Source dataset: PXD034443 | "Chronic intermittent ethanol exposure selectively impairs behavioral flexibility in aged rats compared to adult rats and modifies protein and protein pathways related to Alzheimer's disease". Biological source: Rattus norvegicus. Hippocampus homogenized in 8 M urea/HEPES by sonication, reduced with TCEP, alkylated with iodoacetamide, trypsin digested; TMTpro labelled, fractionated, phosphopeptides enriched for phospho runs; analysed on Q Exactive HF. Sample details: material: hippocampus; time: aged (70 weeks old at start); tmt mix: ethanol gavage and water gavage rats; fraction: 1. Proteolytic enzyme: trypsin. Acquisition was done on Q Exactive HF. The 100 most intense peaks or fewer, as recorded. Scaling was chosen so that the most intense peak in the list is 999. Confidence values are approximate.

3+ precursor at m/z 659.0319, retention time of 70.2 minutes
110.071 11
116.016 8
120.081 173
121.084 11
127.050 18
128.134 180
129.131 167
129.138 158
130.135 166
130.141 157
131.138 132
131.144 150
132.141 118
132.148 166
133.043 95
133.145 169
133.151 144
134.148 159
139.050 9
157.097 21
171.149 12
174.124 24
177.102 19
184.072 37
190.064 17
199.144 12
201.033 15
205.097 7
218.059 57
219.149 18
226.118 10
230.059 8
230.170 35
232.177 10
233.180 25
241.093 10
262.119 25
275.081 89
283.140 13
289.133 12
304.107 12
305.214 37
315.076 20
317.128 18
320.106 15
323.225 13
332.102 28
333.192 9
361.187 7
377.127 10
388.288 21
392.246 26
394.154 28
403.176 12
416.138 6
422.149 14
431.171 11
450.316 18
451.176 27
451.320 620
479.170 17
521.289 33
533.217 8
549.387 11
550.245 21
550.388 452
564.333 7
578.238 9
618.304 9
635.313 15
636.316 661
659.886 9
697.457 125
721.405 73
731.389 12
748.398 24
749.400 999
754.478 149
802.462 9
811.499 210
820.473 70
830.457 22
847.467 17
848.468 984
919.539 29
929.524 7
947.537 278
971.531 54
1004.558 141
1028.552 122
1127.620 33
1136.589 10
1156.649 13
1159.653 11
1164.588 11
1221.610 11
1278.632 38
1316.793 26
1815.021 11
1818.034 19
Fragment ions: 120.081 = F immonium; 121.084 = F immonium M+1; 128.134 = reporter ion; 129.131 = reporter ion; 129.138 = reporter ion; 130.135 = reporter ion; 130.141 = reporter ion; 131.138 = reporter ion; 131.144 = reporter ion; 132.141 = reporter ion; 132.148 = reporter ion; 133.043 = C(cam) immonium; 133.145 = reporter ion; 133.151 = reporter ion; 134.148 = reporter ion; 157.097 = int VG; 171.149 = int VV-CO; 177.102 = int GF-CO; 190.064 = int GC(+57.02)-CO; 199.144 = int VV; 205.097 = int GF; 218.059 = int GC(+57.02); 262.119 = int GGF; 275.081 = int GC(+57.02)G; 305.214 = whole tag; 317.128 = int VGC(+57.02); 332.102 = int GC(+57.02)GG; 361.187 = int GGFV; 392.246 = b1; 422.149 = int C(+57.02)GGF; 451.320 = y1; 521.289 = b2; 550.388 = y2; 618.304 = b3-H2O; 636.316 = b3; 697.457 = y3; 721.405 = a4; 731.389 = b4-H2O; 749.400 = b4; 754.478 = y4; 811.499 = y5; 820.473 = a5; 830.457 = b5-H2O; 848.468 = b5; 919.539 = a6; 929.524 = b6-H2O; 947.537 = b6; 971.531 = y6; 1004.558 = b7; 1028.552 = y7; 1127.620 = y8; 1136.589 = a8; 1164.588 = b8; 1221.610 = b9; 1278.632 = b10
Proposed sequence: (+304.21)-SEDIVVGC(+57.02)GGFVK(+304.21), 99%
Modified residues: a TMTpro tag on the N-terminus, carbamidomethylation on C8 and a TMTpro tag on K13; Calculated mass: 1974.0741 Da; Cleavages seen: 12 of 12; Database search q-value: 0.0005; Protein match: Nodal modulator 1 (Nomo1, D3ZSA9); Protein positions: 24-36; Protein's organism: Rattus norvegicus; Measured neutral mass: 1974.074 Da; Specificity: one end was not made by the enzyme; Order not shown by the fragments: none